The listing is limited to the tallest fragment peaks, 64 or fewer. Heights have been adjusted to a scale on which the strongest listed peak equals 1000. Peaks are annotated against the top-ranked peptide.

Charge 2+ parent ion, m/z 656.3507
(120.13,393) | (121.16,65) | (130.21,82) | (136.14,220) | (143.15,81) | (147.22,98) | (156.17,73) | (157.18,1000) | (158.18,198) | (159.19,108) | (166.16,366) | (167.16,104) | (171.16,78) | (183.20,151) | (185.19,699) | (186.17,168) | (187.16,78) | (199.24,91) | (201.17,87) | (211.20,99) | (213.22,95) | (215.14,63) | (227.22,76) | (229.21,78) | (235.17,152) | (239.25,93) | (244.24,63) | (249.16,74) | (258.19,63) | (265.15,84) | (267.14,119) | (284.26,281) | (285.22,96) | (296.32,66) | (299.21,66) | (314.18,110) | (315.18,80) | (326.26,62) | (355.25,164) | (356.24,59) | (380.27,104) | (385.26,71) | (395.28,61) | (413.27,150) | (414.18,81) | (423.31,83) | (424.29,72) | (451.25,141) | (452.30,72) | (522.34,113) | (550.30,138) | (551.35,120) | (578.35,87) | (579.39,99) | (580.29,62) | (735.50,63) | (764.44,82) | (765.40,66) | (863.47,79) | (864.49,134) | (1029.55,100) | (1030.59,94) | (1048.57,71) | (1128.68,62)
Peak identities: y(1)+ +F 166.16 | y(2)+ +V 265.15 | y(5)+ +PSE 578.35 | b(2)+ +AI 185.19 | b(3)+ +V 284.26 | b(4)+ +A 355.25 | b(6)-H2O+ 579.39 | b(10)-H2O+ 1029.55 | b(11)-H2O+ 1128.68 | a(2)+ 157.18 | imm(F) 120.13
Best hit: AIVAIEHPSEVF
Confidence in the match: 99%
Theoretical neutral mass: 1310.6871 Da
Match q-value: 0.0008
Protein match: Small ribosomal subunit protein uS2 (410486, A0A7M7IVZ1)
Position in protein: 64-75
Peptide ends: one end was not made by the enzyme

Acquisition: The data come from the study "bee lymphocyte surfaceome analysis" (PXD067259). Species sampled: Apis mellifera. Experimental condition: material: hemocytes; extract: cell-surface tryptic shaving peptides. The proteins had been digested by trypsin. The instrument in this experiment was Orbitrap Exploris 240; ions were fragmented by HCD. Fragment m/z values are accurate only to about 0.5.